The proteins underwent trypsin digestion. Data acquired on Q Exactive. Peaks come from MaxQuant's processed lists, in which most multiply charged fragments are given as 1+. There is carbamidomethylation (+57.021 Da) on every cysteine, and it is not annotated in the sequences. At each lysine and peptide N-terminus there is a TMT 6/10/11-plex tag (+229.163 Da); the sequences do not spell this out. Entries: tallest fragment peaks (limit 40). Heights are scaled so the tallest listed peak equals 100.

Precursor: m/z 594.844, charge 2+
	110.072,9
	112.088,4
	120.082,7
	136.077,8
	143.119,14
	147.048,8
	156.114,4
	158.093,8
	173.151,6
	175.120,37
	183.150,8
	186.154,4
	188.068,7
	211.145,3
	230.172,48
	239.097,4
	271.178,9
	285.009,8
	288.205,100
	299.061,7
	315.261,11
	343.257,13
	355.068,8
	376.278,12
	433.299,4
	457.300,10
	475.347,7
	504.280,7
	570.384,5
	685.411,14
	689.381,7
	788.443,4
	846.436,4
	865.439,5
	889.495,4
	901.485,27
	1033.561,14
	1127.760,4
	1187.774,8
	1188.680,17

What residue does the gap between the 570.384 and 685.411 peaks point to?
That is a gap of 115.027, so it matches aspartate (D) (residue mass 115.027).

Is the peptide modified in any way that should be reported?
Nope.

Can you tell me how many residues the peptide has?
Residues: 8.

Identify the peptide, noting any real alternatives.
INIDTDIR
Conf.: confident, 99%

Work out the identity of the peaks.
  288.205 y(2)
  230.172 whole tag
  175.120 y(1)
  901.485 b(6)
  1188.680 precursor
  685.411 b(4)
  343.257 b(1)
  315.261 a(1)
  457.300 b(2)
  271.178 y(2)-NH3
  158.093 y(1)-NH3
  504.280 y(4)
  570.384 b(3)
  112.088 immonium R-NH3
  846.436 y(7)

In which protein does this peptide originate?
Fructose-1,6-bisphosphate aldolase (fba, Q0KE54), residues 274 to 281.